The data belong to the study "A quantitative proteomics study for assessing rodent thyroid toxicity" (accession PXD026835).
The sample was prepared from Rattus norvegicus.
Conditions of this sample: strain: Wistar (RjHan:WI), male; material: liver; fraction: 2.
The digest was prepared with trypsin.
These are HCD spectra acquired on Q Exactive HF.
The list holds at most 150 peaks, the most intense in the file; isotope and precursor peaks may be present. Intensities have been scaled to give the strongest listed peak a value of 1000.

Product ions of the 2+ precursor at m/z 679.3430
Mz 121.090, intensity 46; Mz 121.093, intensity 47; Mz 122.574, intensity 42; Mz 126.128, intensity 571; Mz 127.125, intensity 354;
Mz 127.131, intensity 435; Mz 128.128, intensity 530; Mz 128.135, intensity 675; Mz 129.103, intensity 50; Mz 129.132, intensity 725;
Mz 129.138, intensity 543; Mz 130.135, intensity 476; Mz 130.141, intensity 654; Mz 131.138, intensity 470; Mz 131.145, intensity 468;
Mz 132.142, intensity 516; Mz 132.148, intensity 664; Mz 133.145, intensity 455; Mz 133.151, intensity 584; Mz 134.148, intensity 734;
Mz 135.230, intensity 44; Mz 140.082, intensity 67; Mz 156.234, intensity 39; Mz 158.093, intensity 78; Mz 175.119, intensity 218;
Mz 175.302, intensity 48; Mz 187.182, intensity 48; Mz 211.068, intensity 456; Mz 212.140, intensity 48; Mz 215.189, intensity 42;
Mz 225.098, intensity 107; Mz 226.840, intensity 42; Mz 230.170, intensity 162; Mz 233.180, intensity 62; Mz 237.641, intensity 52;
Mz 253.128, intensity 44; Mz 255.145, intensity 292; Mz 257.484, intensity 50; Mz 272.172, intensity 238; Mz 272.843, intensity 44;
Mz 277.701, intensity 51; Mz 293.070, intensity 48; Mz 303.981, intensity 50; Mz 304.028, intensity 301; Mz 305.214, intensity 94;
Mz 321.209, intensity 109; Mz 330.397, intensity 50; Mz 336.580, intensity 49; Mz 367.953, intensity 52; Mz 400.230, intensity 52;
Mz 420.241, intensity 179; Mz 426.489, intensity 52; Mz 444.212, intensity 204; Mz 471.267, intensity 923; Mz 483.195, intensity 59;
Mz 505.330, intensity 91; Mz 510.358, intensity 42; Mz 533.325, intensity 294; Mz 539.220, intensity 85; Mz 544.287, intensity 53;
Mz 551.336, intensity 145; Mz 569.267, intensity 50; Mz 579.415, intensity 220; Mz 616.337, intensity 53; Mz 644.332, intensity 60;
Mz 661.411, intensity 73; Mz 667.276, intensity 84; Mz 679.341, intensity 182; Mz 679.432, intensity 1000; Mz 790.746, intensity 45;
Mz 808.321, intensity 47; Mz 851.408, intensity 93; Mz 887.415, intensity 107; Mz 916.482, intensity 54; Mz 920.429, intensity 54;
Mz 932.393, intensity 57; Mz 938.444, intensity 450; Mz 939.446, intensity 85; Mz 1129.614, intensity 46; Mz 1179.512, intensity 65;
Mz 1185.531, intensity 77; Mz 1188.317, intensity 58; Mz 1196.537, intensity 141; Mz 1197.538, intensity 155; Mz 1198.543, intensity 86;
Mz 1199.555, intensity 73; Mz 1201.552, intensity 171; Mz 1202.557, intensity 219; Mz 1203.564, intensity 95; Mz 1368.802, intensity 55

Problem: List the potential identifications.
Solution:
1. (+304.21)-DSHQDAQPR, 99%

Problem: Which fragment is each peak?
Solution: 471.267 [y4], 134.148 [reporter], 129.132 [reporter], 128.135 [reporter], 132.148 [reporter], 130.141 [reporter], 133.151 [reporter], 126.128 [reporter], 129.138 [reporter], 128.128 [reporter], 132.142 [reporter], 130.135 [reporter], 131.138 [reporter], 131.145 [reporter], 133.145 [reporter], 938.444 [y8], 127.131 [reporter], 127.125 [reporter], 255.145 [y2-NH3], 272.172 [y2], 175.119 [y1], 444.212 [b5^2], 679.341 [precursor^2], 420.241 [b1], 887.415 [b5], 305.214 [tag ion], 851.408 [y7], 939.446 [y8 iso1], 158.093 [y1-NH3], 644.332 [b3], 920.429 [y8-H2O], 616.337 [a3], 400.230 [y3], 569.267 [y5-NH3]

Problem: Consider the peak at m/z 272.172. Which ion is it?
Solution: You are looking at y2 at m/z 272.172, which corresponds to the last 2 residues (PR), charge 1+.

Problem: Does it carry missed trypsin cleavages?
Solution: The peptide contains none.

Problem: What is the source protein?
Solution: Solute carrier organic anion transporter family member 2B1 (Slco2b1, Q9JHI3), residues 26 to 34.